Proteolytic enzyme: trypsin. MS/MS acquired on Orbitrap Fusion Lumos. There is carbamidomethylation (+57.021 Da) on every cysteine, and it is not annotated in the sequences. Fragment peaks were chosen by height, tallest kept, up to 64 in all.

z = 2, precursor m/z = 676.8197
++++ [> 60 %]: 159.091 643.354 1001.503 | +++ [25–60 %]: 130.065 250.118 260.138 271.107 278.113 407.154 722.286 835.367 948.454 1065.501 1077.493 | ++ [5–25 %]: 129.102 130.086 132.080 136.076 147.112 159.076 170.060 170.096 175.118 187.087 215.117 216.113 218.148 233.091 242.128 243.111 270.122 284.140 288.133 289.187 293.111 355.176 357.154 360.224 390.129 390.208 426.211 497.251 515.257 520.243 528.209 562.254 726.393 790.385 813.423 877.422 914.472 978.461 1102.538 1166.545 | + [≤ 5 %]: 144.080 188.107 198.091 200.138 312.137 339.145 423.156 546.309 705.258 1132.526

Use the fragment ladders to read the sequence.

Neutral precursor mass: 1351.625 Da, from m/z 676.8197 at charge 2+.

In the y series, reading runs from the C-terminus and begins at water plus a proton (19.018):
y1 147.112: +128.094 = K
y2 218.148: +71.036 = A
y3 289.187: +71.039 = A
y4 360.224: +71.037 = A
y5 546.309: +186.085 = W
y6 643.354: +97.045 = P
y7 790.385: +147.031 = M(+15.99)
y8 877.422: +87.037 = S
y9 978.461: +101.039 = T
y10 1065.501: +87.040 = S
y11 1166.545: +101.044 = T
From the last y ion to the intact peptide (MH+): 186.09 = W

The matching peptide is WTSTSM[Oxidation]PWAAAK; 1351.623 Da is its calculated mass.

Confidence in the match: confident, 99%
Explained peaks:
ion	m/z
y1-H2O	129.102
y1-NH3	130.086
y1	147.112
Imm-W	159.091
y2-H2O	200.138
y2	218.148
a2	260.138
b2-H2O	270.122
b2	288.133
y3	289.187
int. PWA	355.176
b3-H2O	357.154
y4	360.224
int. STSM[Oxidation]	423.156
int. PWAA	426.211
int. PWAAA	497.251
y5	546.309
y6	643.354
y7-CH4SO	726.393
y7	790.385
y8-CH4SO	813.423
y8	877.422
y9-CH4SO	914.472
y9	978.461
y10-CH4SO	1001.503
y10	1065.501
y11	1166.545